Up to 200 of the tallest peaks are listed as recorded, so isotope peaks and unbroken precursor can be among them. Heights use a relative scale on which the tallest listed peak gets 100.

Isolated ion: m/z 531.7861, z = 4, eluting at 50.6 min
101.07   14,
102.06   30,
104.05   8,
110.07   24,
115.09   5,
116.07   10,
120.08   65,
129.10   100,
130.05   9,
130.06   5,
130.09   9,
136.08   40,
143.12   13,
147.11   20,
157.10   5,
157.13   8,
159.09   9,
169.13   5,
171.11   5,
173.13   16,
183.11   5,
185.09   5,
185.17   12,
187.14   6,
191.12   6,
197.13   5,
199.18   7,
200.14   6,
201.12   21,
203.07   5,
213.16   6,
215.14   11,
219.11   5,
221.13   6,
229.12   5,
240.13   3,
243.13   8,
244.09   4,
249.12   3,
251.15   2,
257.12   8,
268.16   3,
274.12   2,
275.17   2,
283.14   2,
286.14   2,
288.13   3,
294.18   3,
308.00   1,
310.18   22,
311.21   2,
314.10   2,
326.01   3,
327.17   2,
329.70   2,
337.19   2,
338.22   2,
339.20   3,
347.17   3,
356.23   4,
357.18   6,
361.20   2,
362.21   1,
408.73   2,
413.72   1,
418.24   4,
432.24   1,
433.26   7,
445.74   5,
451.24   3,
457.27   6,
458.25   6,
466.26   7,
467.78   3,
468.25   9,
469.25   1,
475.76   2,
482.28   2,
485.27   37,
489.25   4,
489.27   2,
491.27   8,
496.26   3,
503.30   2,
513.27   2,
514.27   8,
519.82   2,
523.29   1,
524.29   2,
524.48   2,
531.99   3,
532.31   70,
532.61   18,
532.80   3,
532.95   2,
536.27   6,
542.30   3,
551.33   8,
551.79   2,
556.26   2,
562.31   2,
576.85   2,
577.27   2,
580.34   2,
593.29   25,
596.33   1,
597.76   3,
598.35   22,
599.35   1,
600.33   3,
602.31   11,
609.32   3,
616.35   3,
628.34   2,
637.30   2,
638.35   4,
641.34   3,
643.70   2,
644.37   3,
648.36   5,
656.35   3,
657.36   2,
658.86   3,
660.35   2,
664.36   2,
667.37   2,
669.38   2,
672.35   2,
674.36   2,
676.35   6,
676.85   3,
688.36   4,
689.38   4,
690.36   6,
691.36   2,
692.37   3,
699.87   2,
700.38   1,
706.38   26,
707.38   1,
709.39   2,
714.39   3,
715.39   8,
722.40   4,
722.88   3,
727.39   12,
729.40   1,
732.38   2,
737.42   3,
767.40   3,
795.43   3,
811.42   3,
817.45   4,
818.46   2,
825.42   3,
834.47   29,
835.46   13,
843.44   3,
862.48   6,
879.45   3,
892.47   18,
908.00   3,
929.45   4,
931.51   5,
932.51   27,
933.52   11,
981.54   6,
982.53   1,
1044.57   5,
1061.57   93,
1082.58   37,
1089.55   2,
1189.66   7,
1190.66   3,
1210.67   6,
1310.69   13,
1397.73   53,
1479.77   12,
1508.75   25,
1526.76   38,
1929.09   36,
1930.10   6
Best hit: KLNELESDLTFKIGPEYK (confident)
PTMs: none | Elemental formula: C97H154N22O31 | Monoisotopic mass: 2123.1150 Da | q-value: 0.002 | Source protein: Pyridoxal-dependent decarboxylase domain-containing protein 1 (Pdxdc1, Q99K01) | Species: Mus musculus
Assigned peaks:
129.10  y1-H2O
120.08  imm F
1397.73  y12
136.08  imm Y
1526.76  y13
1082.58  y9
485.27  b4
102.06  imm E
834.47  y7
706.38  y6
593.29  y5
1508.75  y13-H2O
598.35  b5
310.18  y2
201.12  int DL-CO
147.11  y1
143.12  int IG-CO
1310.69  y11
727.39  b6
215.14  int LT
130.09  y1-NH3
468.25  b4-NH3
243.13  int EL
491.27  y8^2+
690.36  y12-H2O^2+
187.14  int LT-CO
981.54  y8
536.27  y4
457.27  a4
357.18  int LNE
221.13  int TF-CO
203.07  int SD
229.12  int DL
171.11  int IG
197.13  int LT-H2O
356.23  b3
817.45  y7-NH3
688.36  y6-H2O
929.45  b8
244.09  int NE
843.44  b15^2+
811.42  y14-H2O^2+
268.16  int IGP
339.20  b3-NH3
249.12  int TF
709.39  b6-H2O
580.34  b5-H2O
818.46  y7-NH3 M+1
338.22  b3-H2O
408.73  y7-H2O^2+
599.35  b5 M+1
469.25  b4-NH3 M+1
982.53  y8 M+1
362.21  int LTF
707.38  y6 M+1

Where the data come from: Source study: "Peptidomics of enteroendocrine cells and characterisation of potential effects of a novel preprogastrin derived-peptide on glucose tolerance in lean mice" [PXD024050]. Taxonomy: Mus musculus. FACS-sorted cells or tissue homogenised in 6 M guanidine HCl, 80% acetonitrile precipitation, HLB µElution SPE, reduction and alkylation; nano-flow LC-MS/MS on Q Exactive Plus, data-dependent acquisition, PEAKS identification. No protease was used to prepare these peptides.